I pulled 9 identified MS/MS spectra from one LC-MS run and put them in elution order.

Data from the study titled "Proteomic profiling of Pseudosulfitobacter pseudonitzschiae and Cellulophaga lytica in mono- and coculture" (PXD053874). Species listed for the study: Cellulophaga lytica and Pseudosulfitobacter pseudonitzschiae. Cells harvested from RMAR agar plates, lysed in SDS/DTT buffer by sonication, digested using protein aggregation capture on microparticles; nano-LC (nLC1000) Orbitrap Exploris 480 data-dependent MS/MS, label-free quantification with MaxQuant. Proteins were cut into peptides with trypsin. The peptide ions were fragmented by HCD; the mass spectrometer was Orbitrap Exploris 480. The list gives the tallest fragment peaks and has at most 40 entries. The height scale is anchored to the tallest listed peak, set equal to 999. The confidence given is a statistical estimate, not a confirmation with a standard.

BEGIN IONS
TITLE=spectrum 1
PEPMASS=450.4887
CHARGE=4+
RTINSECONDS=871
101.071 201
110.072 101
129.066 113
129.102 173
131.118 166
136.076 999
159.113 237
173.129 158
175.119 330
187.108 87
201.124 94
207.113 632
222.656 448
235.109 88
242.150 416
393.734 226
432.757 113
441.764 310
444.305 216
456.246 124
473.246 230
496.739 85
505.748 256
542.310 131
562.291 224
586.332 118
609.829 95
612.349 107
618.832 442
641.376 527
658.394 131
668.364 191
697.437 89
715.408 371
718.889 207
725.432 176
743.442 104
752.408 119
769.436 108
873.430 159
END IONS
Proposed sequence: AYGATVILHTDHC[+71.0371]AKK
Probability correct: 0.90
Species: Cellulophaga lytica
Fragment ions:
m/z 136.076: Imm-Y
m/z 207.113: a2+
m/z 618.832: y10++
m/z 505.748: y8++
m/z 562.291: y9++
m/z 718.889: y12++
m/z 668.364: y11++
m/z 129.102: y1-H2O+
m/z 873.430: y7+
m/z 110.072: Imm-H
m/z 609.829: y10-H2O++
m/z 235.109: b2+
m/z 496.739: y8-H2O++
Further peaks fit a co-eluting peptide: LQVDRLR, charge 2, m/z 450.27; its peaks: y1+ 175.119, b2+ 242.150, y3+ 444.305, b4+ 456.246, b5+ 612.349, b6+ 725.432

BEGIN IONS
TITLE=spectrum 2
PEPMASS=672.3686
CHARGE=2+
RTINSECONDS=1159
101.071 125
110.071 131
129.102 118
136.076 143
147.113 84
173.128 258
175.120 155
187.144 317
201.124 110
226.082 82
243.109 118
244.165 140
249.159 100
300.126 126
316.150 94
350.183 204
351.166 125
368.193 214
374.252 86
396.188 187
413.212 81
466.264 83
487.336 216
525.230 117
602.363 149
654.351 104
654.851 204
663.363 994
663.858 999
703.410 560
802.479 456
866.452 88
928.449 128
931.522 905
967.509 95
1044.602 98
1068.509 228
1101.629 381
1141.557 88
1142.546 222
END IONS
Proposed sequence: QNGIEVTDIAKR
Probability correct: 0.99
Calculated monoisotopic mass: 1342.7205 Da
Share of listed intensity explained: 69%
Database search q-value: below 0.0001
Species: Cellulophaga lytica
Fragment ions:
m/z 663.858: p-NH3++
m/z 663.363: p-H2O++
m/z 931.522: y8+
m/z 703.410: y6+
m/z 802.479: y7+
m/z 1101.629: y10+
m/z 173.128: VT-CO internal
m/z 487.336: y4+
m/z 396.188: b4-NH3+
m/z 175.120: y1+
m/z 602.363: y5+
m/z 101.071: a1+
m/z 243.109: b2+
m/z 525.230: b5-NH3+
m/z 201.124: VT internal
m/z 1044.602: y9+
m/z 316.150: VTD internal
m/z 374.252: y3+
m/z 466.264: y8++
m/z 226.082: b2-NH3+
m/z 413.212: b4+

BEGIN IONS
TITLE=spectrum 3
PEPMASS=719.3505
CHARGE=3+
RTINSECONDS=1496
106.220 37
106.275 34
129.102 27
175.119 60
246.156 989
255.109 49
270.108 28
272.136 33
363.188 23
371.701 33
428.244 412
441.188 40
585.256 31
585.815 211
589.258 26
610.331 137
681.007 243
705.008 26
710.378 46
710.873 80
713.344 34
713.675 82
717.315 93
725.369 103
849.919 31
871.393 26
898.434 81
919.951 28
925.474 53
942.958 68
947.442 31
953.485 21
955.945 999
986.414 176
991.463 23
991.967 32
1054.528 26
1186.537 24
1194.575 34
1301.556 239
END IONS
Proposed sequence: DRWMQPGDVTDIPRQDAR
Probability correct: 0.99
Calculated monoisotopic mass: 2155.0229 Da
Share of listed intensity explained: 89%
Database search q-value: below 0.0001
Species: Cellulophaga lytica
Fragment ions:
m/z 955.945: b16++
m/z 246.156: y2+
m/z 428.244: y7++
m/z 681.007: y17+++
m/z 1301.556: b11+
m/z 585.815: y10++
m/z 986.414: b8+
m/z 725.369: y6-NH3+
m/z 717.315: b5+
m/z 713.675: p-NH3+++
m/z 898.434: b15++
m/z 942.958: y16++
m/z 175.119: y1+
m/z 255.109: b2-NH3+
m/z 441.188: b3-NH3+
m/z 713.344: p-H2O+++
m/z 272.136: b2+
m/z 371.701: y6++
m/z 991.967: b17++ 13C
m/z 849.919: y15++
m/z 585.256: b10-NH3++
m/z 270.108: PGD internal
m/z 589.258: b4+
m/z 871.393: b7+
m/z 1054.528: y9-NH3+
m/z 1186.537: b10+
m/z 991.463: b17++
m/z 363.188: y6-NH3++
m/z 953.485: y8-NH3+

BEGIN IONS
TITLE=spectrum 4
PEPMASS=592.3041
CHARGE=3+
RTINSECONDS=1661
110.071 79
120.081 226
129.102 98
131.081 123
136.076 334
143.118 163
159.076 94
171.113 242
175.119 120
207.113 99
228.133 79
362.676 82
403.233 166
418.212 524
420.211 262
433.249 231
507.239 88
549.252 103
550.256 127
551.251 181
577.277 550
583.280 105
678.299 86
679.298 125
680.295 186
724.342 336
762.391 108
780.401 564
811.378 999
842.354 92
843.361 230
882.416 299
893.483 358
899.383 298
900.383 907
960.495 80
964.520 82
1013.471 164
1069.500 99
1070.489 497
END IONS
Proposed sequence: SAIIHGSNLASFC[+71.0371]VER
Probability correct: 0.90
Species: Cellulophaga lytica
Fragment ions:
m/z 811.378: y6+
m/z 780.401: b8+
m/z 577.277: y4+
m/z 893.483: b9+
m/z 724.342: y5+
m/z 882.416: y7+
m/z 120.081: Imm-F
m/z 403.233: y3+
m/z 131.081: a2+
m/z 175.119: y1+
m/z 762.391: b8-H2O+
m/z 159.076: b2+
m/z 964.520: b10+
m/z 362.676: y5++
m/z 110.071: Imm-H
m/z 228.133: NL internal

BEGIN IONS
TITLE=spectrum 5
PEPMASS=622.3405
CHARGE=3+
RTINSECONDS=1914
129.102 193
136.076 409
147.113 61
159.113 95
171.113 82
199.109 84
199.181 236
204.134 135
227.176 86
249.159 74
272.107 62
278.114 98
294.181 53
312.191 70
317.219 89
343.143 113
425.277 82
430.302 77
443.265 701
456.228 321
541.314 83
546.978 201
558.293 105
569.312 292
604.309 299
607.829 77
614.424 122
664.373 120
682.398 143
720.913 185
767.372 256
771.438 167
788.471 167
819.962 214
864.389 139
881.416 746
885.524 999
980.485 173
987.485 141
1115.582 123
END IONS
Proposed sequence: KFAAGEYNVPC[+71.0371]ALIIGK
Probability correct: 0.90
Species: Cellulophaga lytica
Fragment ions:
m/z 885.524: y8+
m/z 881.416: b8+
m/z 443.265: y8++
m/z 136.076: Imm-Y
m/z 456.228: PC[+71.0371]AL internal
m/z 604.309: b6+
m/z 569.312: PC[+71.0371]ALI internal
m/z 767.372: b7+
m/z 199.181: LI-CO internal
m/z 129.102: y1-H2O+
m/z 980.485: b9+
m/z 788.471: y7+
m/z 771.438: y7-NH3+
m/z 682.398: PC[+71.0371]ALII internal
m/z 864.389: b8-NH3+
m/z 204.134: y2+
m/z 614.424: y6+
m/z 343.143: PC[+71.0371]A internal
m/z 278.114: YN internal
m/z 159.113: y3++
m/z 317.219: y3+
m/z 227.176: LI internal
m/z 541.314: y10-NH3++
m/z 171.113: IG internal
m/z 430.302: y4+
m/z 272.107: PC[+71.0371] internal
m/z 147.113: y1+

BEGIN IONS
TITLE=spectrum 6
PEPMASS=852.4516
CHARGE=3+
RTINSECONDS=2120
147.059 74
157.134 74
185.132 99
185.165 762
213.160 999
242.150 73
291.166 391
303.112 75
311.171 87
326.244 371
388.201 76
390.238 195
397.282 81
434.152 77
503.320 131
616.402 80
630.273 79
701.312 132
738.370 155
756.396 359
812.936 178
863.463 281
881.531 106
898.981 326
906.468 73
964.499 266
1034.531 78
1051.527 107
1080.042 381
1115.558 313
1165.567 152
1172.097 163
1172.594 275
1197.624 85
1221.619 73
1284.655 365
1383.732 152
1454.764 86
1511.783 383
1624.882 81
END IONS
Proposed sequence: LVLAGC[+71.0371]MATIGAVSNSDHQLLVSGK
Probability correct: 0.90
Species: Cellulophaga lytica
Fragment ions:
m/z 213.160: b2+
m/z 185.165: a2+
m/z 291.166: y3+
m/z 1511.783: y15+
m/z 1080.042: y21++
m/z 326.244: b3+
m/z 1284.655: y12+
m/z 756.396: y15++
m/z 898.981: y18++
m/z 1115.558: y22++
m/z 863.463: y17++
m/z 1172.594: y23++ 13C
m/z 964.499: y19++
m/z 390.238: y4+
m/z 812.936: y16++
m/z 1172.097: y23++
m/z 1383.732: y13+
m/z 503.320: y5+
m/z 1051.527: y20++
m/z 881.531: y8+
m/z 1454.764: y14+
m/z 1197.624: y11+
m/z 1624.882: y16+
m/z 397.282: b4+
m/z 616.402: y6+
m/z 434.152: AGC[+71.0371]M internal
m/z 303.112: AGC[+71.0371] internal
m/z 1221.619: y24++
m/z 242.150: QL internal

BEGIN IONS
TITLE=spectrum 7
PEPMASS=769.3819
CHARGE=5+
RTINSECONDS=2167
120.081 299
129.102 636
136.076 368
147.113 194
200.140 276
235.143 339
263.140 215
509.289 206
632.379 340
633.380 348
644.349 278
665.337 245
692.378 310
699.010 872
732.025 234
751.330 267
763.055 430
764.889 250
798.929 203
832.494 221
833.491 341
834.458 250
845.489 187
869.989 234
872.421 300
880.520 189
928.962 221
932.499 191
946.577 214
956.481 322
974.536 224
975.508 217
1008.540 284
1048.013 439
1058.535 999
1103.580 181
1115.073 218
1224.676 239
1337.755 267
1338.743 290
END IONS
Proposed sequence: VYANTFKFDEDGNIIGFDEANVLASHNGKIEC[+71.0371]LK
Probability correct: 0.90
Species: Cellulophaga lytica
Fragment ions:
m/z 1058.535: y19++
m/z 129.102: y1-H2O+
m/z 136.076: Imm-Y
m/z 235.143: a2+
m/z 956.481: y17++
m/z 692.378: y12++
m/z 120.081: Imm-F
m/z 751.330: b13++
m/z 834.458: y15++
m/z 1115.073: y20++
m/z 263.140: b2+
m/z 798.929: y14++
m/z 147.113: y1+

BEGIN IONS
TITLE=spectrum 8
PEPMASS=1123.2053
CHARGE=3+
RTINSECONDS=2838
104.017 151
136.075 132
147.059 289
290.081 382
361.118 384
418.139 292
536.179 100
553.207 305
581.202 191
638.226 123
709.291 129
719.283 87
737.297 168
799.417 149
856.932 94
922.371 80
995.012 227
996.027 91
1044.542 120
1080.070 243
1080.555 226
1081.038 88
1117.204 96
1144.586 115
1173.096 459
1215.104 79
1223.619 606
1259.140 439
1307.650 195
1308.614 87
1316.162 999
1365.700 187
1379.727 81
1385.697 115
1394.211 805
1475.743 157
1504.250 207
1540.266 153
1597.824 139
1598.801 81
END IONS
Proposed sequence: C[+71.0371]DAGYGVNATGEAVYLDFASAIERYGKEQAK
Probability correct: 0.90
Species: Cellulophaga lytica
Fragment ions:
m/z 1316.162: y24++
m/z 1394.211: y26++
m/z 1223.619: y22++
m/z 1173.096: y21++
m/z 1259.140: y23++
m/z 361.118: b3+
m/z 290.081: b2+
m/z 553.207: a5+
m/z 418.139: b4+
m/z 147.059: a1+
m/z 1080.070: y19++
m/z 995.012: y17++
m/z 1504.250: y28++
m/z 1307.650: y24-NH3++
m/z 581.202: b5+
m/z 1365.700: y25++
m/z 737.297: b7+
m/z 1475.743: y27++
m/z 799.417: y14++
m/z 1597.824: y14+
m/z 136.075: Imm-Y
m/z 638.226: b6+
m/z 1044.542: y18++
m/z 1144.586: y20++
m/z 1385.697: y26-NH3++
m/z 1117.204: p-H2O+++
m/z 856.932: y15++
m/z 719.283: b7-H2O+
m/z 1379.727: y12+
m/z 922.371: b9+
m/z 1215.104: y22-NH3++

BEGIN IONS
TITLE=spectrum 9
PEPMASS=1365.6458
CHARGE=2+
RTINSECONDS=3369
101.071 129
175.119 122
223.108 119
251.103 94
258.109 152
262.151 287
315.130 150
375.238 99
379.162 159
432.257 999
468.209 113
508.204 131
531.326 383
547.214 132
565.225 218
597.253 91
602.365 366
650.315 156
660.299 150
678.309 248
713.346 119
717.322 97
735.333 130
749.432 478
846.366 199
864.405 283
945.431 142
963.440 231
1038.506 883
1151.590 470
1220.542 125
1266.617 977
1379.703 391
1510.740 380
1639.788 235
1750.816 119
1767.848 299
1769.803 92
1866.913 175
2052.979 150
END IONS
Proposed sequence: SYQEGLGEVQEMIDIC[+71.0371]DFAVGLSR
Probability correct: 0.90
Species: Cellulophaga lytica
Fragment ions:
m/z 432.257: y4+
m/z 1266.617: y11+
m/z 1038.506: y9+
m/z 749.432: y7+
m/z 1151.590: y10+
m/z 1379.703: y12+
m/z 531.326: y5+
m/z 1510.740: y13+
m/z 602.365: y6+
m/z 1767.848: y15+
m/z 262.151: y2+
m/z 678.309: b6+
m/z 1639.788: y14+
m/z 963.440: b9+
m/z 565.225: b5+
m/z 846.366: b8-H2O+
m/z 1866.913: y16+
m/z 379.162: b3+
m/z 650.315: a6+
m/z 258.109: QE internal
m/z 315.130: QEG internal
m/z 2052.979: y18+
m/z 660.299: b6-H2O+
m/z 945.431: b9-H2O+
m/z 547.214: b5-H2O+
m/z 508.204: b4+
m/z 735.333: b7+
m/z 101.071: Imm-Q
m/z 1220.542: b11+
m/z 175.119: y1+
m/z 1750.816: y15-NH3+
m/z 223.108: a2+
m/z 375.238: y3+
m/z 717.322: b7-H2O+
m/z 251.103: b2+